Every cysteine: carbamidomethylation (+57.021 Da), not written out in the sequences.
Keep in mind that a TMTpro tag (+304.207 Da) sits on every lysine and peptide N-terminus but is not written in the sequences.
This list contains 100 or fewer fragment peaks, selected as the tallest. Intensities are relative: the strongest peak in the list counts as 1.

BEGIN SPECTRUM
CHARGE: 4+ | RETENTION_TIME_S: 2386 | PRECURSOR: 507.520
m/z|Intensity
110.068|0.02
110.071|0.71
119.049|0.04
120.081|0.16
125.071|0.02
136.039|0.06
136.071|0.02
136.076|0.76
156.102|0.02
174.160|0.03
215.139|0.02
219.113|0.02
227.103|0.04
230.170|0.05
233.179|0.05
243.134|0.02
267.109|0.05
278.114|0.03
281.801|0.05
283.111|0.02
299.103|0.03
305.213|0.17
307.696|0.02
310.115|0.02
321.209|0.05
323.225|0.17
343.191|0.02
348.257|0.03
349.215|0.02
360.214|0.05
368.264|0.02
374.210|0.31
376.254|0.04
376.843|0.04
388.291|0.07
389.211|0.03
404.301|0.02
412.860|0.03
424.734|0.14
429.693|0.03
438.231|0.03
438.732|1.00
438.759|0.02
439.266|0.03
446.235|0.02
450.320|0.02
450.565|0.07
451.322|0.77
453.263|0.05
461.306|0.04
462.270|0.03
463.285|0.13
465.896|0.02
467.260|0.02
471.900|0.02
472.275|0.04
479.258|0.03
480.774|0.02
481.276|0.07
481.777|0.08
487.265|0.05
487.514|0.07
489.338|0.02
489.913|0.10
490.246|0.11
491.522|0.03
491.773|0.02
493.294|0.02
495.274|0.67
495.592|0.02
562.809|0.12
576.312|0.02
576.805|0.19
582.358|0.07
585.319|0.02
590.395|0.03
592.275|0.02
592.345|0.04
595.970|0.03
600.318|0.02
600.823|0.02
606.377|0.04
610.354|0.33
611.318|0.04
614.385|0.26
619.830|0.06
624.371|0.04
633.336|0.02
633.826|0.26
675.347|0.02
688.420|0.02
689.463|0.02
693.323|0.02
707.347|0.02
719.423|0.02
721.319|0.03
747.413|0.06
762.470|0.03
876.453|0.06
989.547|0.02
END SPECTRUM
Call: ASFHELYNM(+15.99)YK
Estimated confidence: 99%
Formula: C81[13C]14H141N17[15N]4O25S
Backbone bonds with an ion: 10 of 10
Source protein: Unconventional myosin-VI (Myo6, Q64331)
Position in protein: 709-719
Species: Mus musculus
Precursor neutral mass: 2026.051 Da
Stretches of unproven order: none
Identified fragments: 451.322 (y1), 614.385 (y2), 307.696 (y2^2+), 438.231 (y4^2+), 576.312 (y6^2+), 376.254 (b1), 463.285 (b2), 610.354 (b3), 747.413 (b4), 374.210 (b4^2+), 876.453 (b5), 438.732 (b5^2+), 989.547 (b6), 495.274 (b6^2+), 576.805 (b7^2+), 633.826 (b8^2+), 707.347 (b9^2+), 592.345 (b3-H2O), 348.257 (a1), 582.358 (a3), 719.423 (a4), 491.522 (parent-CH4SO^4+), 215.139 (int. EL-CO), 243.134 (int. EL), 267.109 (int. HE), 278.114 (int. YN), 110.071 (imm(H)), 120.081 (imm(F)), 136.076 (imm(Y)), 305.213 (intact tag), 491.773 (parent-CH4SO^4+ isotope)

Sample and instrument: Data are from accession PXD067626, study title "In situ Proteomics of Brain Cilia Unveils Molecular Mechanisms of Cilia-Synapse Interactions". The biological material was derived from Mus musculus. The sample: extract: streptavidin-enriched biotinylated proteins; fraction: fraction 1. Proteolytic enzyme: trypsin. MS2 fragmentation method: HCD.